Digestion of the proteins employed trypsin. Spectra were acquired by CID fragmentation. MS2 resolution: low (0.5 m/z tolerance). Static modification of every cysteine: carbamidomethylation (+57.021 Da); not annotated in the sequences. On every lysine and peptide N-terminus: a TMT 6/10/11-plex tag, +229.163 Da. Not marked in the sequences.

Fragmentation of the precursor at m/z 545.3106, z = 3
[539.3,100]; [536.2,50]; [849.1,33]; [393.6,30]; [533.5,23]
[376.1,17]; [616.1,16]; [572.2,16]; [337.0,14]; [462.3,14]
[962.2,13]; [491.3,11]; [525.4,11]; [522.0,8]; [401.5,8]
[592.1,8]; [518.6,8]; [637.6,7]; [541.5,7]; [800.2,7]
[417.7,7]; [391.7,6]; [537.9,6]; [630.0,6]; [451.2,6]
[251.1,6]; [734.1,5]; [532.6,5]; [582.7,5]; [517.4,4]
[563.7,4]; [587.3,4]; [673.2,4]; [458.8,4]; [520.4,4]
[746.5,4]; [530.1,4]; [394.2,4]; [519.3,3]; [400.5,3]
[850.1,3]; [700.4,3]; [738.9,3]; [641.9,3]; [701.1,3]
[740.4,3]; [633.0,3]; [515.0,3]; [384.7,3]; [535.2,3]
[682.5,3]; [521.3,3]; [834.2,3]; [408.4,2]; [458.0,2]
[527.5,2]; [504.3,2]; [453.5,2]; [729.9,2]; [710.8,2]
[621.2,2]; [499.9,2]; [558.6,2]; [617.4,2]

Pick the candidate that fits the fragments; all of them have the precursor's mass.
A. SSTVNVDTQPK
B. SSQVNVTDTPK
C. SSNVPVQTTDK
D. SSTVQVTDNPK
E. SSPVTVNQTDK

Final answer: E, SSPVTVNQTDK. b and y ions matched in the spectrum: 3 for A, 3 for B, 7 for C, 3 for D and 9 for E.

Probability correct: 99%
Explained peaks: 376.1 [y1]; 491.3 [y2]; 592.1 [y3]; 834.2 [y5]; 417.7 [y5++]; 616.1 [y9++]; 800.2 [b6]; 522.0 [b8++]; 572.2 [b9++ or a4]; 539.3 [precursor-H2O+++]